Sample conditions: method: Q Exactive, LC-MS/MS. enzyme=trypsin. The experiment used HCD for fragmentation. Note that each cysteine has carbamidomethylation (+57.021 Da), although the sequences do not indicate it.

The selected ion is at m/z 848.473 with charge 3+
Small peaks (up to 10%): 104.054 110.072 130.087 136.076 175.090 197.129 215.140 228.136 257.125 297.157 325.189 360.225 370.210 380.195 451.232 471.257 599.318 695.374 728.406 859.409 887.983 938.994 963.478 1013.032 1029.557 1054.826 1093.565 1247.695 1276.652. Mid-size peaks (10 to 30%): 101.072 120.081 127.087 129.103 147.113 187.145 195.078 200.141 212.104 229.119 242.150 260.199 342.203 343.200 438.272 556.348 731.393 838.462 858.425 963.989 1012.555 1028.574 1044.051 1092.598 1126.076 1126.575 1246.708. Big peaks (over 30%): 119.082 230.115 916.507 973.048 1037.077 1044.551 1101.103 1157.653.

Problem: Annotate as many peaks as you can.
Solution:
- y1, 147.113
- y2, 260.199
- y5, 556.348
- y13(2+), 731.393
- y15(2+), 838.462
- y17(2+), 916.507
- y18(2+), 973.048
- y19(2+), 1037.077
- y20(2+), 1101.103
- y21(2+), 1157.653
- b2, 230.115
- b3, 343.200
- b4, 471.257
- b5, 599.318
- y1-H2O, 129.103
- y1-NH3, 130.087
- y19-NH3(2+), 1028.574
- y20-NH3(2+), 1092.598
- b2-H2O, 212.104
- b3-H2O, 325.189
- b6-NH3, 695.374
- internal TL-CO, 187.145
- internal TL-H2O, 197.129
- internal TL, 215.140
- internal QL, 242.150
- internal QQ, 257.125
- internal PAQ, 297.157
- internal QLQ, 370.210
- Q immonium, 101.072
- M immonium, 104.054

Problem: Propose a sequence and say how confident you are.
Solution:
* TQLQQLGVTLSMTRTELSPAQIK, 99%

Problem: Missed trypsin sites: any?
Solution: Yes, 1: after R14.

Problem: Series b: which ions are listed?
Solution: b2, b3, b4 and b5.

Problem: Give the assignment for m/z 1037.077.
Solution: The peak at m/z 1037.077 comes from y19(2+), that is, the last 19 residues (QLGVTLSMTRTELSPAQIK), charge 2+.